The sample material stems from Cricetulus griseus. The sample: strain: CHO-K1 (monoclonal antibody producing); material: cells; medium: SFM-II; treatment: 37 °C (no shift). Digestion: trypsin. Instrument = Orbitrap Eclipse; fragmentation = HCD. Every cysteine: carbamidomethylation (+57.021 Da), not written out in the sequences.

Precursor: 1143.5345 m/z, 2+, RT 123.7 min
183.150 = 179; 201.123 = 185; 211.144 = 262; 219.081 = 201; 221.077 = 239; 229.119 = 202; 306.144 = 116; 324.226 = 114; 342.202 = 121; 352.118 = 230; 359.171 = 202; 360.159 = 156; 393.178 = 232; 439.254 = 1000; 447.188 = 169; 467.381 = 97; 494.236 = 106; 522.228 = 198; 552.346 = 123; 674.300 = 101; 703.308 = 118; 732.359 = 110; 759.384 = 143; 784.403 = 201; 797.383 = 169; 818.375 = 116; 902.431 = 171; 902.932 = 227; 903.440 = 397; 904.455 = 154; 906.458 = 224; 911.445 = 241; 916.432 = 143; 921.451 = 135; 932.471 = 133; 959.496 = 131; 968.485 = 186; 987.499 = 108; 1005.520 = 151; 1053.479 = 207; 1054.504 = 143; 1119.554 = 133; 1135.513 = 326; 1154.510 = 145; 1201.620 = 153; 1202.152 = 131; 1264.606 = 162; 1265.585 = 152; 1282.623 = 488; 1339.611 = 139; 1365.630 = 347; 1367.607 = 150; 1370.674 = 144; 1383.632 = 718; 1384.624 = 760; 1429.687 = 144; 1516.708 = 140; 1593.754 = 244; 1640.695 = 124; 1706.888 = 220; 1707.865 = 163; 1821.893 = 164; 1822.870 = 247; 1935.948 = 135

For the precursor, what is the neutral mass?
(m/z − 1.00728) × 2 = 2285.054 Da.

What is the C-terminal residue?
Aspartate, D.

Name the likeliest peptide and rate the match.
1. AAYSFYNVHTQTPLLDLMSD [confident]

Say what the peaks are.
y2 +SD at 221.08; y3 +M at 352.12; y8 at 903.44; y12 at 1370.67; b3 +AAY at 306.14; b4 +S at 393.18; b6 +FY at 703.31; b8 +NV at 916.43; b9 +H at 1053.48; b10 +T at 1154.51; b12 +QT at 1383.63; b14 +PL at 1593.75; b14^2 at 797.38; b16 +LD at 1821.89; b16^2 at 911.45; y4-H2O at 447.19; b5-H2O at 522.23; b12-H2O at 1365.63; b16-H2O^2 at 902.43; b16-NH3^2 at 902.93; internal PLL at 324.23; internal LLD at 342.20; internal DLM at 360.16; internal PLLD at 439.25; b12 M+1 at 1384.62

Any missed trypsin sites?
No site was missed.

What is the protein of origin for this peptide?
Glycylpeptide N-tetradecanoyltransferase (Nmt1, A0A8C2MNF6), residues 417 to 436; the same sequence is also encoded elsewhere (other genes: 1).

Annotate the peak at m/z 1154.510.
m/z 1154.510: b10, the first 10 residues (AAYSFYNVHT), charge 1+.